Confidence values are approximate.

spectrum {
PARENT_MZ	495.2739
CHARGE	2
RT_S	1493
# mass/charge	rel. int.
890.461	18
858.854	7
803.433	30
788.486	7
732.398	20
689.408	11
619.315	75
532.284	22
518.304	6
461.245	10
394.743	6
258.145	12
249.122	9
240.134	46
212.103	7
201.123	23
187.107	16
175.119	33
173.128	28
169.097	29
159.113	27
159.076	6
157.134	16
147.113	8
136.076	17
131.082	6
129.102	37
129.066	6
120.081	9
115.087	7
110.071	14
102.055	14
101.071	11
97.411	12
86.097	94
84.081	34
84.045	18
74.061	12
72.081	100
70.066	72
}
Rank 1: VSALSAASQR
Estimated probability: 99%
Calculated mass: 988.5302 Da | Precursor mass error: +3.1 ppm | Neutral mass: 988.533 Da | Order not fixed by the main ion series: A7-Q9
Peak identities: immonium V = 72.081, immonium L/I = 86.097, y6 = 619.315, b3-H2O = 240.134, y1 = 175.119, y8 = 803.433, b2-H2O = 169.097, int. LS-CO = 173.128, a2 = 159.113, int. LS = 201.123, y5 = 532.284, y7 = 732.398, immonium Q-NH3 = 84.045, y9 = 890.461, b2 = 187.107, b3 = 258.145, immonium Q = 101.071, y4 = 461.245, int. SA = 159.076, int. SA-CO = 131.082

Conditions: The digest was prepared with trypsin. Fragmentation by HCD; spectra measured on Q Exactive.